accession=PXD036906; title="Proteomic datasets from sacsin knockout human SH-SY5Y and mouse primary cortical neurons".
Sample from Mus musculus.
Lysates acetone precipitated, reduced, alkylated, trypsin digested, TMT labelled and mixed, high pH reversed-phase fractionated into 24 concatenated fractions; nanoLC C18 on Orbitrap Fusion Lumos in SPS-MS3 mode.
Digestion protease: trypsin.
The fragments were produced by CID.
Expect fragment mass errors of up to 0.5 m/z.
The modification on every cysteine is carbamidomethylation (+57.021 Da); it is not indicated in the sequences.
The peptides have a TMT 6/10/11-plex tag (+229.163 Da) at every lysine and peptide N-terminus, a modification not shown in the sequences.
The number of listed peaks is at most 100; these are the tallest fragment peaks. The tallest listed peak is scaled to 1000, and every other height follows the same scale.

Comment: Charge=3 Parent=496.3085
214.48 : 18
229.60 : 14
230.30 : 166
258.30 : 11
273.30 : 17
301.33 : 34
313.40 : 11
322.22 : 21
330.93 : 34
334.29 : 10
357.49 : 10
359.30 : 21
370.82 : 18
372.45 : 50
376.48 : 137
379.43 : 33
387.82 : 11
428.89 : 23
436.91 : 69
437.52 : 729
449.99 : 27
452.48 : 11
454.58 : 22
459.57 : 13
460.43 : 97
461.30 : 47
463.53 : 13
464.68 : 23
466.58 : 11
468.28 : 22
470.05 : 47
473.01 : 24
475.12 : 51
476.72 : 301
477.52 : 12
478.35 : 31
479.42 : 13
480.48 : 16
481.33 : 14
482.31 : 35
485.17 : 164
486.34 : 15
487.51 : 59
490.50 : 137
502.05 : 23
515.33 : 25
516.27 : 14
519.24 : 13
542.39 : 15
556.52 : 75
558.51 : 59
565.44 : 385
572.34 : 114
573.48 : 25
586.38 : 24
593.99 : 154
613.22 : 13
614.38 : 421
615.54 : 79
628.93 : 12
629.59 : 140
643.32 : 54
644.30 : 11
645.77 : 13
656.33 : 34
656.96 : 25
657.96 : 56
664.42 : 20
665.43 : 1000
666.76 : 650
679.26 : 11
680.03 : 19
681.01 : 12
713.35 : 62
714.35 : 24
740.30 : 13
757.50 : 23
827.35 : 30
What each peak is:
| m/z | ion |
|---|---|
| 301.33 | b1 |
| 359.30 | y1-17 |
| 376.48 | y1 |
| 437.52 | y6^2 |
| 485.17 | b3 |
| 486.34 | b3 M+1 |
| 490.50 | p-18^3 |
| 502.05 | y7^2 |
| 556.52 | b9^2 |
| 558.51 | y8^2 |
| 572.34 | y3-17 |
| 573.48 | y3-17 M+1 |
| 593.99 | y9^2 |
| 614.38 | b4 |
| 615.54 | b4 M+1 |
| 713.35 | b5 |
| 714.35 | b5 M+1 |
| 827.35 | b6 |
Possible sequences:
#1 AAIEVNAGRK	0.99
Modifications: only the fixed ones; Calculated monoisotopic mass: 1485.9033 Da; Precursor error: +0.2 ppm; Intensity explained: 37%; Bonds covered: 7 of 9; Taxon: Mus musculus